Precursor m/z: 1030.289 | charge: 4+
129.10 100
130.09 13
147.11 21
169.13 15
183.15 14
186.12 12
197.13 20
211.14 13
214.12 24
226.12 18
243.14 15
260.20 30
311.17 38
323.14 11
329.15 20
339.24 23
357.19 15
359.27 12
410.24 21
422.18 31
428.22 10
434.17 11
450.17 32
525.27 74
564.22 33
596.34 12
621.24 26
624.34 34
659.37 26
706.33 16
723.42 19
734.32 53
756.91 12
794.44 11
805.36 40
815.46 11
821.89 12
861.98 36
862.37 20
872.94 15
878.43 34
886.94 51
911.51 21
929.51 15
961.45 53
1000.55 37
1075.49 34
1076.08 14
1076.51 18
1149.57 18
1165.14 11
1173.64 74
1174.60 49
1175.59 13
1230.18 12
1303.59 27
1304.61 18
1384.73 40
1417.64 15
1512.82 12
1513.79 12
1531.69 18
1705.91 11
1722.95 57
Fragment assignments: y1 at 147.11, y2 at 260.20, y3 at 359.27, y6 at 659.37, y8 at 815.46, y9 at 929.51, y10 at 1000.55, y14 at 1384.73, y15 at 1512.82, y15^2 at 756.91, y17 at 1722.95, y17^2 at 861.98, y18^2 at 911.51, y23^2 at 1173.64, y24^2 at 1230.18, b4 at 450.17, b5 at 564.22, b6 at 621.24, b7 at 734.32, b8 at 805.36, b9 at 862.37, b10 at 961.45, b11 at 1075.49, b13 at 1303.59, b14 at 1417.64, b15 at 1531.69, b17^2 at 886.94, y1-H2O at 129.10, y1-NH3 at 130.09, y17-NH3 at 1705.91, y23-NH3^2 at 1165.14, b17-NH3^2 at 878.43, a4 at 422.18, a7 at 706.33, internal PV-CO at 169.13, internal IP-CO at 183.15, internal KG at 186.12, internal PV at 197.13, internal IP at 211.14, internal VN at 214.12, internal NK at 243.14, internal PVN at 311.17, internal NVD at 329.15, internal KIP at 339.24, internal NNK at 357.19, internal PVNV at 410.24, internal VNVD at 428.22, internal PVNVD at 525.27, internal PVNVDV at 624.34
Proposed sequence: [Gln->pyro-Glu]-QSNHNGLAGVNVENNKIPVNVDVPIKGNNVANGVANDVLK
Confidence in the match: secure, 99%
Chemical formula: C176H289N55O59
Theoretical neutral mass: 4117.1305 Da
Cleavages seen: 24 of 39
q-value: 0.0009
Measured neutral mass: 4117.127 Da

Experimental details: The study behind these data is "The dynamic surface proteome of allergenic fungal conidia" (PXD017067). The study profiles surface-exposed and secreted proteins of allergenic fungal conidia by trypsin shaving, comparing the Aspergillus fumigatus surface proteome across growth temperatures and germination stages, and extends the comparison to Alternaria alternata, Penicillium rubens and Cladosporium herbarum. Sample conditions: strain: CEA10; material: resting conidia. Digested with trypsin. The instrument used was Q Exactive.